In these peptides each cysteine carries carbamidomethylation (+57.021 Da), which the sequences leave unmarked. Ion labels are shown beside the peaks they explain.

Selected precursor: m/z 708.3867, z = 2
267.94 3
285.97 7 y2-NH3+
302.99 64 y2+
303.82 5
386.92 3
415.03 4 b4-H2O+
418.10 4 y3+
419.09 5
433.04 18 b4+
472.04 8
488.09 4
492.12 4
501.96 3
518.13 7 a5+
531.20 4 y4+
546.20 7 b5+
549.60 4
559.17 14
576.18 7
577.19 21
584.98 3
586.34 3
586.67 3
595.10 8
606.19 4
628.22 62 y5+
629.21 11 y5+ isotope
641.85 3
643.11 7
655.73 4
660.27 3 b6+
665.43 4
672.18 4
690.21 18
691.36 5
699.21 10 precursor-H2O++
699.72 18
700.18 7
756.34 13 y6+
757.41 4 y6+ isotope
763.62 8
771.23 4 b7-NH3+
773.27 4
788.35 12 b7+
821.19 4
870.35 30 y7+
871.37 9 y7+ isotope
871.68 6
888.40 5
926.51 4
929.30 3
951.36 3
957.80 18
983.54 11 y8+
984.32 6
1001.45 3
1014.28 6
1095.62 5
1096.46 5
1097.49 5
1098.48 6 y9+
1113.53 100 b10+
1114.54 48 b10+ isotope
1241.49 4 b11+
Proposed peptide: FGLDINKPLDQR
Confidence: uncertain, 50%
Other candidates: FGLDLNKPLDQR [uncertain, 50%]

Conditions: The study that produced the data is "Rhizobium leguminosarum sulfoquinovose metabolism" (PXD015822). Sample from Rhizobium cf. leguminosarum. Recorded for this sample: material: whole cell lysate; treatment: sulfoquinovose. The digestion used trypsin. Fragment spectra were generated by CID and measured on LTQ Orbitrap Elite. Fragments were measured at unit resolution, so match them within 0.5 m/z.